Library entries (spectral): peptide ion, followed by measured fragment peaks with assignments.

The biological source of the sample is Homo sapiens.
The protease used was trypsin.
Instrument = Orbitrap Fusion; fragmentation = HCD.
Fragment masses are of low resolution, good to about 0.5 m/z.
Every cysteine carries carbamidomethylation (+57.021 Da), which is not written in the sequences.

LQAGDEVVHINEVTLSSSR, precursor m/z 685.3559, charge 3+
242.1:999 = b2
907.7:850
1129.6:568
225.2:319 = b2-NH3
1130.5:315
888.3:295
1016.4:277
906.8:272 = y17 2+
355.1:251
517.2:234
871.6:201 = y16 2+
641.8:187
759.3:178
650.4:169 = y6
446.2:168
668.3:159
992.5:159 = y9
630.2:147
1017.4:146
621.9:130 = y11 2+
243.1:130
872.5:129
962.4:127
430.0:123
676.5:118
489.2:106
175.1:98 = y1
963.3:94
356.0:92
549.4:92 = y5
1242.7:91 = y11
472.1:91
313.1:90 = b3
620.4:90
375.2:89 = y7 2+
659.6:88
508.8:88
607.0:86
593.2:85
429.0:84
500.1:84
611.3:84
488.2:82
993.4:80 = y9 isotope
580.1:80
373.1:80
623.0:80
565.4:79
677.4:78
889.4:78
722.0:77
553.1:77 = y10 2+
577.3:76
679.6:75 = precursor-H2O 3+
353.2:74 = b4-NH3
563.5:74
199.1:72
272.1:72
357.1:71
785.5:71 = y14 2+
849.6:70
1105.5:70 = y10
221.0:70
436.3:70 = y4
Certainty: 99%